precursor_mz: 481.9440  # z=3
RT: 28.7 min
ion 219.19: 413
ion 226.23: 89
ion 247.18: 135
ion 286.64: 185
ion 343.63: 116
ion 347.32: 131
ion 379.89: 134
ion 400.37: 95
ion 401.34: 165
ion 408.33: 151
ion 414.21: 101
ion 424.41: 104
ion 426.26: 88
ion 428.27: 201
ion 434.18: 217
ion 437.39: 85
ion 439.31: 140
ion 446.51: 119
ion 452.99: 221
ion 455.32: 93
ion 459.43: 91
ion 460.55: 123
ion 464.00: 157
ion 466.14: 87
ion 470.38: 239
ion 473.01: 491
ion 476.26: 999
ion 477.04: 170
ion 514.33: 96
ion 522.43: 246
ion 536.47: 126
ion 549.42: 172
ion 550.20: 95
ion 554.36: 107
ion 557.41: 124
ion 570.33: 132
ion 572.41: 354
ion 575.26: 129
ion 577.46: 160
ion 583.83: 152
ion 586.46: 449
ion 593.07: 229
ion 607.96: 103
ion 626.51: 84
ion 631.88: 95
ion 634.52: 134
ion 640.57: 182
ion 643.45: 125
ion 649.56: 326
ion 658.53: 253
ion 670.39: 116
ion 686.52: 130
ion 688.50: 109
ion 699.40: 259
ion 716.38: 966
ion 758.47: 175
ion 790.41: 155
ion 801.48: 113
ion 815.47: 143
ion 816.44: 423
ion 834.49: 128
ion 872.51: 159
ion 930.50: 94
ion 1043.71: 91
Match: KSGSLVANVVNDLK, 98%
Mods: none | Monoisotopic mass: 1442.8093 Da | Cleavages seen: 7 of 13 | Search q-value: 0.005 | From protein: Protocadherin beta-15-like isoform X3 (LOC110082079, A0ABM5G9Z7) | Location: 36-49 | Order not fixed by the main ion series: S2-G3, S4-L5, N8-D12
Annotation:
  401.34 y7++
  455.32 b5-H2O+
  473.01 b5+
  476.26 parent-H2O+++
  554.36 b6-H2O+
  570.33 y5-H2O+
  572.41 b6+
  586.46 y11++
  593.07 b12++
  643.45 b7+
  649.56 b13++
  658.53 y13++
  670.39 y6-NH3+
  801.48 y7+
  872.51 y8+

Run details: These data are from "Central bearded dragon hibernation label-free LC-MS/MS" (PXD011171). Sample species: Pogona vitticeps. Peptides were generated by digestion with trypsin. Data were collected on Orbitrap Fusion Lumos. Fragment m/z values are accurate only to about 0.5.